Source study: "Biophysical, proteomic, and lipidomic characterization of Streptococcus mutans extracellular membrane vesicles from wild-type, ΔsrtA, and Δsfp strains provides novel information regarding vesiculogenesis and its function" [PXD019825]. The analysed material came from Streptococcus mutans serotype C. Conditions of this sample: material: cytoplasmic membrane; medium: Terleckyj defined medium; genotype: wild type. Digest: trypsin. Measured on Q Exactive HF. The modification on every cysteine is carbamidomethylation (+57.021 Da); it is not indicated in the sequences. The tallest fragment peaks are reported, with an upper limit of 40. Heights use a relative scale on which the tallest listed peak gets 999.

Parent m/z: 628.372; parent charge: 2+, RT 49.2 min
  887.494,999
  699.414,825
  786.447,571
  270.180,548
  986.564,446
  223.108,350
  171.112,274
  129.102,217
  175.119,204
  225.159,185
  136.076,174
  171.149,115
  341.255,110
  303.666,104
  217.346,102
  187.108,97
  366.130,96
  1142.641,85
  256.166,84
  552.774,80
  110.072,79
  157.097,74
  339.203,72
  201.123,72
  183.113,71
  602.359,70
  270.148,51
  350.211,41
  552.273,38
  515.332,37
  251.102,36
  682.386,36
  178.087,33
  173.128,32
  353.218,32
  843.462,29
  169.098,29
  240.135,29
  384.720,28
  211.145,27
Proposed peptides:
  IGVVTSPSGAVIR - very high, 99%
Modified residues: none | Bonds covered: 9 of 12 | Species: Streptococcus mutans | Neutral mass: 1254.729 Da | Order taken from the database: G9-I12
Assigned peaks: 887.494 = y9; 699.414 = y7; 786.447 = y8; 270.180 = b3; 986.564 = y10; 171.112 = b2; 129.102 = internal-GV-CO; 175.119 = y1; 1142.641 = y12; 256.166 = internal-GVV; 157.097 = internal-GV; 201.123 = internal-VT; 183.113 = internal-VT-H2O; 602.359 = y6; 350.211 = y7 2+; 515.332 = y5; 682.386 = y7-NH3; 173.128 = internal-VT-CO; 384.720 = y8-H2O 2+